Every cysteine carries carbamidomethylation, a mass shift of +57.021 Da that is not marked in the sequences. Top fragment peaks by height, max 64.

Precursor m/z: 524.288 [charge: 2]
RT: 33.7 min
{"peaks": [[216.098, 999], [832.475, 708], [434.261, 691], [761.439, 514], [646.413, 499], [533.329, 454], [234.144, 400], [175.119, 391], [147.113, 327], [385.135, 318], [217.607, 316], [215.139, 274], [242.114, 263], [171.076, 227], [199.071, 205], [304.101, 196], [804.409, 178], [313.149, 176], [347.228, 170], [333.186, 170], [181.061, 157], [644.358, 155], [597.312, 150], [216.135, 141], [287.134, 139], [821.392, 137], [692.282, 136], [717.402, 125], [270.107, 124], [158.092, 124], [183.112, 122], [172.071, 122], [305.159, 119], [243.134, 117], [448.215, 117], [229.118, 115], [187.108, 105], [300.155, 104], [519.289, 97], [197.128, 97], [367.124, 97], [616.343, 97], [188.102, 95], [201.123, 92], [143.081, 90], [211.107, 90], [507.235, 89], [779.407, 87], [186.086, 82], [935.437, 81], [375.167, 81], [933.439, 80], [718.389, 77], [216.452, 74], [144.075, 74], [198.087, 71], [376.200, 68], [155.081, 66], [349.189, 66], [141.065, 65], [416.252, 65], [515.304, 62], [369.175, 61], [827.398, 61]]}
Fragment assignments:
mz,ion
147.11,y1 +K
234.14,y2 +S
347.23,y3 +L
434.26,y4 +S
533.33,y5 +V
646.41,y6 +L
761.44,y7 +D
832.48,y8 +A
216.10,b2 +TN
287.13,b3 +A
216.14,y2-H2O
416.25,y4-H2O
198.09,b2-H2O
199.07,b2-NH3
270.11,b3-NH3
385.14,b4-NH3
188.10,a2
158.09,int. NA-CO
183.11,int. SL-H2O
186.09,int. NA
187.11,int. VS
201.12,int. SL
229.12,int. DL
300.16,int. ADL
Proposed peptides:
#1 TNADLVSLSK (confidence 0.99)
Calculated monoisotopic mass: 1046.5608 Da
Matched intensity: 56%
Bonds covered: 8 of 9
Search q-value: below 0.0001
From protein: Uncharacterized protein (LOC782391, G3N1E7)
Residues: 40-49

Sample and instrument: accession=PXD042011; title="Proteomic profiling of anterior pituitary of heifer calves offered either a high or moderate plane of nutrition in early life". This one is from Bos taurus. Recorded for this sample: material: anterior pituitary; time: 21 weeks of age. Proteins were proteolysed with trypsin. The instrument in this experiment was Q Exactive HF; ions were fragmented by HCD.